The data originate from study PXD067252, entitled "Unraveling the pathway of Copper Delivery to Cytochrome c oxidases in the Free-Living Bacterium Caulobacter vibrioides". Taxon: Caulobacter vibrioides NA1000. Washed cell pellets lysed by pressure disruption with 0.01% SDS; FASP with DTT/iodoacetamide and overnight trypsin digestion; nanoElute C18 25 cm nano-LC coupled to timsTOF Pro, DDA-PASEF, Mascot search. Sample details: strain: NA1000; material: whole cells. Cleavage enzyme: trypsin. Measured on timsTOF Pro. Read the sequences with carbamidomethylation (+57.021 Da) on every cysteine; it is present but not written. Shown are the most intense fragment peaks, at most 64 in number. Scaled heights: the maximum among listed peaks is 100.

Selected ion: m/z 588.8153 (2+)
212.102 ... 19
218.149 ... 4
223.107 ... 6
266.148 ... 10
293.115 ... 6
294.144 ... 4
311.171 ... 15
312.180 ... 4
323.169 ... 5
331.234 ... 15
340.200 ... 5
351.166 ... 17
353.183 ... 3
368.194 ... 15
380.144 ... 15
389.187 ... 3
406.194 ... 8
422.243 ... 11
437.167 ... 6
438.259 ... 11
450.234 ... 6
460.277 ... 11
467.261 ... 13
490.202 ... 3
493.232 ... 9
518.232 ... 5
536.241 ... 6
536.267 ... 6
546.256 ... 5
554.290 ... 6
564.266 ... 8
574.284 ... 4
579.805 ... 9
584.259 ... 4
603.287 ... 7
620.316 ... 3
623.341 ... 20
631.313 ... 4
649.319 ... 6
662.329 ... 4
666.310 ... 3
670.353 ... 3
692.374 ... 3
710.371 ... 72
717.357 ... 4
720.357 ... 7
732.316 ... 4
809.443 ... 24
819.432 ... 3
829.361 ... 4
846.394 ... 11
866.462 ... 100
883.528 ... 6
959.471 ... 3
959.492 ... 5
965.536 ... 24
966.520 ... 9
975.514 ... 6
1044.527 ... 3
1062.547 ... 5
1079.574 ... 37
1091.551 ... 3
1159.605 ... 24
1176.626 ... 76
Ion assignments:
y8: 866.462
p: 1176.626
y6: 710.371
y10: 1079.574
y7: 809.443
y9: 965.536
y5: 623.341
b2: 212.102
b4-NH3: 351.166
y3: 331.234
b3: 311.171
b4: 368.194
int SYE: 380.144
b5: 467.261
b8: 846.394
y4: 460.277
int SYEL: 493.232
int YEL: 406.194
b6: 554.290
b5-NH3: 450.234
int YE: 293.115
y10-NH3: 1062.547
a4: 340.200
b9: 959.492
b3-NH3: 294.144
b7: 717.357
y2: 218.149
Possible identities: {"PNVGVSYELAK": 0.99}
Precursor mass error: -2.2 ppm
Protein match: TonB-dependent receptor (CCNA_00210, A0A0H3C4Q2)
Residues: 554-564
Species: Caulobacter vibrioides
Measured neutral mass: 1175.616 Da
Termini: one end was not made by the enzyme
Residues the ladder does not order: A10-K11